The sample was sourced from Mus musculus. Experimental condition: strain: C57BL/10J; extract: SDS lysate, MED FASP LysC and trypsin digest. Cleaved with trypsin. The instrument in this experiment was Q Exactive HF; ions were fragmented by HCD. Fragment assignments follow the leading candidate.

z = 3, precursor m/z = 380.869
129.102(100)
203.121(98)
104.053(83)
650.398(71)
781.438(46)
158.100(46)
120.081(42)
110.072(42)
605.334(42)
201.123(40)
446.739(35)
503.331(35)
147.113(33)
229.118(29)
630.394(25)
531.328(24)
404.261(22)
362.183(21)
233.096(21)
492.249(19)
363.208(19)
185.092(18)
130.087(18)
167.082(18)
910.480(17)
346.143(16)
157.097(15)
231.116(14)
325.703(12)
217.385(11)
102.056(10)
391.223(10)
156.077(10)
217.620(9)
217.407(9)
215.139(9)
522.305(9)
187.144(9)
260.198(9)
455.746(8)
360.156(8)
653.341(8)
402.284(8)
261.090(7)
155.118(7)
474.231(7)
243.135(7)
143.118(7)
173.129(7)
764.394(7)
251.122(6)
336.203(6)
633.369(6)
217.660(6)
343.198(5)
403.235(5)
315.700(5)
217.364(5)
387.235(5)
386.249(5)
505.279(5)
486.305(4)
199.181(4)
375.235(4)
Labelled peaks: 129.102 -> y1-18, 203.121 -> a2, 104.053 -> immonium M, 650.398 -> y5, 781.438 -> y6, 120.081 -> immonium F, 201.123 -> internal VE-28, 446.739 -> y7-18^2+, 503.331 -> y4, 147.113 -> y1, 229.118 -> internal VE, 404.261 -> y3, 233.096 -> internal EM-28, 130.087 -> y1-17, 910.480 -> y7, 231.116 -> b2, 325.703 -> y5^2+, 102.056 -> immonium E, 391.223 -> y6^2+, 455.746 -> y7^2+, 360.156 -> b3, 261.090 -> internal EM, 633.369 -> y5-17, 387.235 -> y3-17, 386.249 -> y3-18, 505.279 -> y8^2+, 486.305 -> y4-17
Proposed sequence: MVEMFVRTK [very high]
Elemental formula: C50H85N13O13S2; Bonds covered: 7 of 8; From protein: BRISC and BRCA1-A complex member 1 (Babam1, Q3UI43); Neutral mass: 1139.585 Da; Order not shown by the fragments: R7-T8